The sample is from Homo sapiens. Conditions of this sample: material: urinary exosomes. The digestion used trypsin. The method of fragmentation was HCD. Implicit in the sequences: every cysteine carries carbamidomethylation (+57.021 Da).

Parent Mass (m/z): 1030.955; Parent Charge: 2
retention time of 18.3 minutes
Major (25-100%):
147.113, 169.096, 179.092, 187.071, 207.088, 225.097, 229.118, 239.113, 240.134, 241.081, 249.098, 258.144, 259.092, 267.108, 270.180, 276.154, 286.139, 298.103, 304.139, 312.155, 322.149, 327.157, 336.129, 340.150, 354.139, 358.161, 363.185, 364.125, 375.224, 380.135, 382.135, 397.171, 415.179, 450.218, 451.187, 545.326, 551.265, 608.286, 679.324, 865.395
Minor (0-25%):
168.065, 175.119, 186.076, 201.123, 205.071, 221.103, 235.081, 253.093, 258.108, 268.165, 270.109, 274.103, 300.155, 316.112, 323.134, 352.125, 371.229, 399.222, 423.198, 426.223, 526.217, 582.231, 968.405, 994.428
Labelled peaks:
* 147.113 = y1
* 276.154 = y2
* 363.185 = y3
* 450.218 = y4
* 551.265 = y5
* 608.286 = y6
* 679.324 = y7
* 994.428 = y10
* 322.149 = b3
* 451.187 = b4
* 582.231 = b5
* 968.405 = b9
* 258.144 = y2-H2O
* 304.139 = b3-H2O
* 423.198 = a4
* 258.108 = GEA internal
* 270.180 = GLV internal
* 274.103 = TDG internal
* 286.139 = DGL internal
* 298.103 = EGE-H2O internal
* 316.112 = EGE internal
* 336.129 = SHE-H2O internal
* 354.139 = SHE internal
* 399.222 = GLVE internal
* 415.179 = VEGE internal
Sequence: PSHEMTDGLVEGEAGTSSEK
Estimated confidence: 99%
Alternatives: none found
Molecular formula: C83H133N23O36S | Backbone bonds with an ion: 12 of 19 | Protein's organism: Homo sapiens | Measured neutral mass: 2059.895 Da | Stretches of unproven order: P1-H3, T6-L9, E11-E13